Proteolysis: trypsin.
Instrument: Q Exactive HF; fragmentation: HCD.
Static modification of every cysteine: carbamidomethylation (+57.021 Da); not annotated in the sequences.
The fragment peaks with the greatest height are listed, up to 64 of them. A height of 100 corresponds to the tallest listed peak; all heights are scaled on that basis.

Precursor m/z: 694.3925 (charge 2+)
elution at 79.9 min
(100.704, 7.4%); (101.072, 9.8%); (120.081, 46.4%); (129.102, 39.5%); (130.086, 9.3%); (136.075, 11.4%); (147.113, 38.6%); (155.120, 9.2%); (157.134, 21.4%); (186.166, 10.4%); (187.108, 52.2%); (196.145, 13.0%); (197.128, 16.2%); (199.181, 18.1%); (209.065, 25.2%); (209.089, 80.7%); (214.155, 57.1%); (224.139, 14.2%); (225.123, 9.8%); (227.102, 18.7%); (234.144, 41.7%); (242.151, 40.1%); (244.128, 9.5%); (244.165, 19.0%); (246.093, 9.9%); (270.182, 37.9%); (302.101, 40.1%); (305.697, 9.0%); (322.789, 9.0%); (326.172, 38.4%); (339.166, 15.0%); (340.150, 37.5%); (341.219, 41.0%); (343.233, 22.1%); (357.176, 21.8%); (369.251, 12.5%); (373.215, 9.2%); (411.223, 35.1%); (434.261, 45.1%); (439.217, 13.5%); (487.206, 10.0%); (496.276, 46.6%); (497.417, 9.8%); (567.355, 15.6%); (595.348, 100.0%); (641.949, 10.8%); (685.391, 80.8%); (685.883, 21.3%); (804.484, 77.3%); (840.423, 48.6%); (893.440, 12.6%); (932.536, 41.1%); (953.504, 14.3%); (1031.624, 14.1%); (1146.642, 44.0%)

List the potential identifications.
QLDVQSGIISISK
How sure: near certain

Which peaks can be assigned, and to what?
a1	101.07
y1-H2O	129.10
y1-NH3	130.09
y1	147.11
a2	214.16
b2-H2O	224.14
b2-NH3	225.12
y2	234.14
b2	242.15
b3-H2O	339.17
b3-NH3	340.15
b3	357.18
y4	434.26
b4-NH3	439.22
prec-H2O++	685.39
prec-NH3++	685.88
y8	804.48
y9	932.54
y10	1031.62
y11	1146.64

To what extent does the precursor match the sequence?
Using the theoretical m/z of 694.3932, one obtains an error of -1.0 ppm.